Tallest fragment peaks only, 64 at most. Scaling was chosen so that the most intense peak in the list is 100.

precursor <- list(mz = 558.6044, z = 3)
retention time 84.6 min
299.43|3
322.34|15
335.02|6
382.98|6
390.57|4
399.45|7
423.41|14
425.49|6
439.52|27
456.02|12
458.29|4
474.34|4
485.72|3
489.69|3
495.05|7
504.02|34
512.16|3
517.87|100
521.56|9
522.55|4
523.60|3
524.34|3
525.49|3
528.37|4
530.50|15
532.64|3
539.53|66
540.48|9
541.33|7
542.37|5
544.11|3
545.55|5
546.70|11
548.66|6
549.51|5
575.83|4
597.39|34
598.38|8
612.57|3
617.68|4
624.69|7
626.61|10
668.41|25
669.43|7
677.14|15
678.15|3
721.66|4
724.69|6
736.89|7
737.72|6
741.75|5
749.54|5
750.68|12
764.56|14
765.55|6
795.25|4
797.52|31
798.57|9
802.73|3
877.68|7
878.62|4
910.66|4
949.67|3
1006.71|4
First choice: KC[+57.0215]STSSLLEAC[+71.0371]TFR
Match confidence: 90%
Cleavages seen: 7 of 13 | Protein's organism: Homo sapiens
Peak assignments: [(322.34, "y2"), (382.98, "b7^2"), (423.41, "y3"), (439.52, "b8^2"), (456.02, "y7^2"), (504.02, "b9^2"), (530.50, "b10-H2O^2"), (539.53, "b10^2"), (597.39, "y4"), (598.38, "y4 iso1"), (626.61, "b11^2"), (668.41, "y5"), (669.43, "y5 iso1"), (677.14, "b12^2"), (750.68, "b13^2"), (764.56, "b7 or y13-H2O^2"), (797.52, "y6"), (798.57, "y6 iso1"), (877.68, "b8"), (878.62, "b8 iso1"), (910.66, "y7")]

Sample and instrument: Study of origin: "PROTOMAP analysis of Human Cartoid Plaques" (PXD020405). Biological source: Homo sapiens. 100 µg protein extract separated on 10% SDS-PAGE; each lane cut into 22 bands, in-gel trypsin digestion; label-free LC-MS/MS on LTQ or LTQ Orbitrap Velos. The sample: material: carotid atherosclerotic plaque tissue; clinical group: carotid atherosclerosis; method: SDS-PAGE in-gel tryptic digest, label-free LC-MS/MS; fraction: gel band 7. For digestion, trypsin was used. The fragmentation method was CID. The fragment scans are low resolution (about ±0.5 m/z).